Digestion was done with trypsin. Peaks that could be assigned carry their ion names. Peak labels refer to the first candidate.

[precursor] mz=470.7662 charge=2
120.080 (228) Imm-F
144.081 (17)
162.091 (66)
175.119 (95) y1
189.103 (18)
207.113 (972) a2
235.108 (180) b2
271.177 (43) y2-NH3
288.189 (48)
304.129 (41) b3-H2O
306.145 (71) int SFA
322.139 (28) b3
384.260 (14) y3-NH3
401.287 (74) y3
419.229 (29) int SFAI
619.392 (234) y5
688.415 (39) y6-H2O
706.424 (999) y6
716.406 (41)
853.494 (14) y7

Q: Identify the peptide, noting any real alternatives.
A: SFSFAILR
Confidence: 99%

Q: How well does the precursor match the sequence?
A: Against the calculated m/z of 470.7662, the error is 0.0 ppm.

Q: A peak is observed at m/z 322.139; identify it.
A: m/z 322.139, ion b3, the first 3 residues (SFS), charge 1+.

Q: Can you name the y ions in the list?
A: y1, y3, y5, y6 and y7.

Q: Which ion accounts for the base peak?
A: mz=706.424; ion=y6; description=the last 6 residues (SFAILR), charge 1+